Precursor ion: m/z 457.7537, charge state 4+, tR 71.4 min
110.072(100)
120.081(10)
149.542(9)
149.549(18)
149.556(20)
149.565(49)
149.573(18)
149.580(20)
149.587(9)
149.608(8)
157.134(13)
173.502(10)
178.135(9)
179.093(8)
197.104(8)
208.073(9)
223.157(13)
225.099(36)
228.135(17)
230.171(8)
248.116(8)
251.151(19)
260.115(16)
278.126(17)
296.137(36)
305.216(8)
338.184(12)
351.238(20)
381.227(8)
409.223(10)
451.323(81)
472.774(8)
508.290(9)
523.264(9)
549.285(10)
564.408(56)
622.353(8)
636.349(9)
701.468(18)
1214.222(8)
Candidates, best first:
1) LASHLNLAM(ox)C(cam)HLK(tmtpro) (0.75)
2) something unlisted (0.25)
Precursor neutral mass: 1826.986 Da
Fragment assignments: Imm-H (110.072); a2 (157.134); internal SH-CO (197.104); internal HL-CO (223.157); internal SH (225.099); internal LN (228.135); internal HL (251.151); internal ASH-H2O (278.126); internal ASH (296.137); cleaved tag (305.216); internal SHL (338.184); y3++ (351.238); a4 (381.227); b4 (409.223); y1 (451.323); y2 (564.408); b6 (636.349); y3 (701.468)

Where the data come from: The sample was obtained from Mus musculus. The protease here was trypsin. For these measurements the instrument was Orbitrap Fusion and fragmentation was done by HCD.